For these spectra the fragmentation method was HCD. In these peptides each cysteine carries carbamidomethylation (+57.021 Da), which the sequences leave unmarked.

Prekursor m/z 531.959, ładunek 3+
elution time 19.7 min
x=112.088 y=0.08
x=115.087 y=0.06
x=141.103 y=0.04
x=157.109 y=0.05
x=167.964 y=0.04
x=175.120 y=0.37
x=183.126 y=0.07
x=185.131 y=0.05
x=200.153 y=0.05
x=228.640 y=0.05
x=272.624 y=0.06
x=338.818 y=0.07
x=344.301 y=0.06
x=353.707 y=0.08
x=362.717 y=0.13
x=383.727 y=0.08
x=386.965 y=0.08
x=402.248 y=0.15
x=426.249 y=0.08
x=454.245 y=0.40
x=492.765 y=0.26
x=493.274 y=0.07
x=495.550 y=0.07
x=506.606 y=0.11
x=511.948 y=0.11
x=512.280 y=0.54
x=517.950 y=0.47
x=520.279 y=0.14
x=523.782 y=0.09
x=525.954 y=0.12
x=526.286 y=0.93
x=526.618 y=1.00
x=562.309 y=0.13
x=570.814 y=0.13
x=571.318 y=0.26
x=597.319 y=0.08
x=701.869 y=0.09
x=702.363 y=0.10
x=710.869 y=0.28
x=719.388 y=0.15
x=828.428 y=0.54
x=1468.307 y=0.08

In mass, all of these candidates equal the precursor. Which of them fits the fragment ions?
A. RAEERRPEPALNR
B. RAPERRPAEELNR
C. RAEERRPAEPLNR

B = RAPERRPAEELNR.

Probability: 0.99
Peaks accounted for:
  112.088 imm R-NH3
  157.109 y1-H2O
  175.120 y1
  200.153 a2
  383.727 b6++
  402.248 y3
  426.249 a4
  454.245 b4
  492.765 y8++
  523.782 b9-NH3++
  525.954 parent-H2O+++
  526.286 parent-NH3+++
  526.618 parent-NH3+++ isotope
  562.309 y9-NH3++
  570.814 y9++
  701.869 b12-NH3++
  710.869 y12-NH3++
  719.388 y12++
  828.428 y7